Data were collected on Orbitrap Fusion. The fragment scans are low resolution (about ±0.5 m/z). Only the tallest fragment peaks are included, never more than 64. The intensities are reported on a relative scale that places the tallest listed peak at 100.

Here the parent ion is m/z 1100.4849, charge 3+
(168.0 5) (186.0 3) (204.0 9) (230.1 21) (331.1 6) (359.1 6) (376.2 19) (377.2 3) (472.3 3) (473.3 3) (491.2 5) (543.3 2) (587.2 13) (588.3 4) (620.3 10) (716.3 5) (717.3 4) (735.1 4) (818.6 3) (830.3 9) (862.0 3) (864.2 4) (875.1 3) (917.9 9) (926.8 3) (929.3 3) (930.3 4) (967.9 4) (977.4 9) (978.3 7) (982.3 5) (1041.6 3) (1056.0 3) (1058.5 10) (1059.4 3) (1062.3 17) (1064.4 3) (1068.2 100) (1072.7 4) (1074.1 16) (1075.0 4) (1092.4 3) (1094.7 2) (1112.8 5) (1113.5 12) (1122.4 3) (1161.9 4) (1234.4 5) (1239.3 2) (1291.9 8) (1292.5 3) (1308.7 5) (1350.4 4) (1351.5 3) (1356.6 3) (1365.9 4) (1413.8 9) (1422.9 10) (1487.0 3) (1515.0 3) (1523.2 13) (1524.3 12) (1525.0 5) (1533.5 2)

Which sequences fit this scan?
[+229.1629]-ELDENVEYEERES[+79.9663]EFDIEDEDK[+229.1629] (99%)

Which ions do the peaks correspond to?
1068.2 parent-H3PO4+++, 376.2 y1, 587.2 b3, 1058.5 b7, 620.3 y3, 1413.8 b21-H3PO4++, 977.4 y6, 917.9 b13-H3PO4++, 830.3 b5, 978.3 y6 iso1, 331.1 a1, 716.3 b4, 491.2 y2, 982.3 b14-H3PO4++, 864.2 y5, 1161.9 b16++, 588.3 b3 iso1, 1092.4 y7, 472.3 b2, 377.2 y1 iso1, 1059.4 b7 iso1, 929.3 b6, 1292.5 y18++

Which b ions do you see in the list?
b2, b3, b4, b5, b6, b7 and b16.